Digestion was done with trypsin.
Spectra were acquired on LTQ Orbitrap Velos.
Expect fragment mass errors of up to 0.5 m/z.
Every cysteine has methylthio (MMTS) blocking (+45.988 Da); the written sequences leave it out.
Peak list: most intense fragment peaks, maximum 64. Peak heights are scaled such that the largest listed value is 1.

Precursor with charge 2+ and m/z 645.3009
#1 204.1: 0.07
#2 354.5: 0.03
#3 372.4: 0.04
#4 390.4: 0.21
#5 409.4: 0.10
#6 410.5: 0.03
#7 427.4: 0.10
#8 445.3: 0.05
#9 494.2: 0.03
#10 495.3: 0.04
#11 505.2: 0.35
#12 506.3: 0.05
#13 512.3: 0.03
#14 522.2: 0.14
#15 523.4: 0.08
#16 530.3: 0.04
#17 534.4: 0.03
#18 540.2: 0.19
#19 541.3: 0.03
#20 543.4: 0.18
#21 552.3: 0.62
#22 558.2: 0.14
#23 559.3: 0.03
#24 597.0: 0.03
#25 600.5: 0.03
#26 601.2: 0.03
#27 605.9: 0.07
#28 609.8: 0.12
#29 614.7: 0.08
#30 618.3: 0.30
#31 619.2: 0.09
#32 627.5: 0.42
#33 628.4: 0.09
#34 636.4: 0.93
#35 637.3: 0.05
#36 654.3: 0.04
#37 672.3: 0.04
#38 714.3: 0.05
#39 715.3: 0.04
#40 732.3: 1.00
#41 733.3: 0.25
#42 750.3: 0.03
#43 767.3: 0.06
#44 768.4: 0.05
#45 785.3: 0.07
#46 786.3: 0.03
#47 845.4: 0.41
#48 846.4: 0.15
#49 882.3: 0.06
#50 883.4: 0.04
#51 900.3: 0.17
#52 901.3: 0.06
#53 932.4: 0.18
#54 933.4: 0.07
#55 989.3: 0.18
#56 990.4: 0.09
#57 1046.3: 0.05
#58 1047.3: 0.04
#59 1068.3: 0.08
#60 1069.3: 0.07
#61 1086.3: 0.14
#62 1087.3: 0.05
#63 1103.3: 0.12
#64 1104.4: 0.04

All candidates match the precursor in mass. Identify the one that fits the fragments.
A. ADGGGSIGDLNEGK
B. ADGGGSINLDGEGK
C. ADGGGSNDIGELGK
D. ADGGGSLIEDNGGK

B - ADGGGSINLDGEGK.

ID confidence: 99%
Assignments:
m/z 204.1: y2
m/z 390.4: y4
m/z 445.3: b6
m/z 495.3: y10²⁺
m/z 505.2: y5
m/z 506.3: y5 M+1
m/z 530.3: a7
m/z 540.2: b7-H2O
m/z 541.3: b7-H2O M+1
m/z 543.4: y12-H2O²⁺
m/z 552.3: y12²⁺
m/z 558.2: b7
m/z 559.3: b7 M+1
m/z 609.8: y13²⁺
m/z 618.3: y6
m/z 619.2: y6 M+1
m/z 636.4: parent-H2O²⁺
m/z 654.3: b8-H2O
m/z 672.3: b8
m/z 714.3: y7-H2O
m/z 732.3: y7
m/z 733.3: y7 M+1
m/z 767.3: b9-H2O
m/z 785.3: b9
m/z 786.3: b9 M+1
m/z 845.4: y8
m/z 846.4: y8 M+1
m/z 882.3: b10-H2O
m/z 900.3: b10
m/z 901.3: b10 M+1
m/z 932.4: y9
m/z 933.4: y9 M+1
m/z 989.3: y10
m/z 990.4: y10 M+1
m/z 1068.3: b12-H2O
m/z 1086.3: b12
m/z 1087.3: b12 M+1
m/z 1103.3: y12
m/z 1104.4: y12 M+1